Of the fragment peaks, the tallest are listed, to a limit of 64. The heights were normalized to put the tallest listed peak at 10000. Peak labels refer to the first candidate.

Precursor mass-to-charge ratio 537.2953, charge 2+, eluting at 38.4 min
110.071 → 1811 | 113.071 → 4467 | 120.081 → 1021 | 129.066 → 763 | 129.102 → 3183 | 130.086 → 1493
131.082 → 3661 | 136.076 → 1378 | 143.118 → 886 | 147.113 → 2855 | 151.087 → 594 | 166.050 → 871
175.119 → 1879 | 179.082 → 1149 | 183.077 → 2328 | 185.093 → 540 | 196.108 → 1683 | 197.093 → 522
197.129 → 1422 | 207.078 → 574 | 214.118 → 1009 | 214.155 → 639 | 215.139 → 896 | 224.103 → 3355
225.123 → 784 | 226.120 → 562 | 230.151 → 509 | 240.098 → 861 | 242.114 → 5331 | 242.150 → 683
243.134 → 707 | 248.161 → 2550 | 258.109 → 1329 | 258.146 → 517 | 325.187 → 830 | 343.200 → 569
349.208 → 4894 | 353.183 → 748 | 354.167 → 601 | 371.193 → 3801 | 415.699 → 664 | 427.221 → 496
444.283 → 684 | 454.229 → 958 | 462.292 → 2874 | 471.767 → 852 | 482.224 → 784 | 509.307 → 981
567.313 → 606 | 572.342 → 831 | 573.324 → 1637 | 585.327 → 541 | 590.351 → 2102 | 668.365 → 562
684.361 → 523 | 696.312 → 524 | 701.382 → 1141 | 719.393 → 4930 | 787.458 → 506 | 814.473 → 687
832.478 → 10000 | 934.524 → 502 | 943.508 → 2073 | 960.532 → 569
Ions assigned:
147.113: y1 +K
248.161: y2 +T
349.208: y3 +T
462.292: y4 +L
590.351: y5 +Q
719.393: y6 +E
832.478: y7 +L
960.532: y8 +Q
242.114: b2 +[+42.0106]-AQ
129.102: y1-H2O
130.086: y1-NH3
230.151: y2-H2O
444.283: y4-H2O
572.342: y5-H2O
573.324: y5-NH3
701.382: y6-H2O
814.473: y7-H2O
943.508: y8-NH3
471.767: y8-H2O++
224.103: b2-H2O
214.118: a2
197.129: int(LT-H2O)
214.155: int(QL-CO)
215.139: int(LT)
225.123: int(LE-H2O)
240.098: int(EQ-H2O)
242.150: int(QL)
243.134: int(LE)
258.109: int(EQ)
325.187: int(QLT-H2O)
343.200: int(QLT)
353.183: int(QLE-H2O)
371.193: int(QLE)
Hits:
1) [+42.0106]-AQLEQLTTK, probability 99%
Theoretical neutral mass: 1072.5764 Da
From protein: Retinaldehyde-binding protein 1 (RLBP1, P12271)
Position in protein: 20-28
Observed mass: 1072.576 Da

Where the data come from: Taxon: Homo sapiens. Sample conditions: clinical group: histologically normal; time: adult; material: retina; extract: SDS-PAGE gel protein fractionation; method: gel fractionation, LTQ Orbitrap Elite; fraction: 16. Peptides were produced with trypsin as the protease. Fragmentation type: HCD.